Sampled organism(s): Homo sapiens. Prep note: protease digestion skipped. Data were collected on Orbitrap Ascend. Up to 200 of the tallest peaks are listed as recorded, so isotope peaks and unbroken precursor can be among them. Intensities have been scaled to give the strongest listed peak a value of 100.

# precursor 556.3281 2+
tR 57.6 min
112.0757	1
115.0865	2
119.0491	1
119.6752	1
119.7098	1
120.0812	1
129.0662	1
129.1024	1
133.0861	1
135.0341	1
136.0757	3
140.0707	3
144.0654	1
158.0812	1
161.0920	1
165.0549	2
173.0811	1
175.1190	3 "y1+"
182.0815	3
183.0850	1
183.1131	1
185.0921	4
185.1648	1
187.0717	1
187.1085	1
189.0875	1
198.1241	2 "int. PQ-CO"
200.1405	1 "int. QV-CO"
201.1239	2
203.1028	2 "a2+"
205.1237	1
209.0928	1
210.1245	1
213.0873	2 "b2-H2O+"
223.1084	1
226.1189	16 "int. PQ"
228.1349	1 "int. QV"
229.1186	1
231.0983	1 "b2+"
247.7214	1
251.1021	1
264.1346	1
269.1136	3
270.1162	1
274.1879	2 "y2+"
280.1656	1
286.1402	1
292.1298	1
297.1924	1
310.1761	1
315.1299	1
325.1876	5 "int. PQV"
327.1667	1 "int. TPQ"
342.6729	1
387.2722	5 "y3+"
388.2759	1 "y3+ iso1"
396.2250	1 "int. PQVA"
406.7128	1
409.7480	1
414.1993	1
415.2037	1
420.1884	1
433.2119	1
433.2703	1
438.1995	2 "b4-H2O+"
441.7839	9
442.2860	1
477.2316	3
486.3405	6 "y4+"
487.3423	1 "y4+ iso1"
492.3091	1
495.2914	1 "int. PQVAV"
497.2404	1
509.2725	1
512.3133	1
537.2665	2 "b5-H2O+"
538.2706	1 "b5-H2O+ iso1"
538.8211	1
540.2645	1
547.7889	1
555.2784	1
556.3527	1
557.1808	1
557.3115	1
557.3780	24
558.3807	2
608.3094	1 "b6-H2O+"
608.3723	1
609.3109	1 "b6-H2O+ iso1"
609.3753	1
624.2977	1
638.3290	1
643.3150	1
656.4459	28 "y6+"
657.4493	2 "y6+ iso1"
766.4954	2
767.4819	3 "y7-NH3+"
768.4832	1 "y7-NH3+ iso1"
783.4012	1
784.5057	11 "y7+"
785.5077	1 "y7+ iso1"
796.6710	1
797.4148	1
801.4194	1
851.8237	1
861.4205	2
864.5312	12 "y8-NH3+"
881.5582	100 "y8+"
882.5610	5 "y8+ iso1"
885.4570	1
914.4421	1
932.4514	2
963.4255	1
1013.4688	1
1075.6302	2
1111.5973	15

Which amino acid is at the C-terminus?
Arginine, written R.

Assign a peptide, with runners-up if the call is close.
ETPQVAVIVR (confidence 0.99)

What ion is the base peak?
The ion at m/z 881.5582 is y8+, corresponding to the last 8 residues (PQVAVIVR), charge 1+.

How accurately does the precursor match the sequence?
The deviation from the calculated m/z of 556.3271 is +1.7 ppm.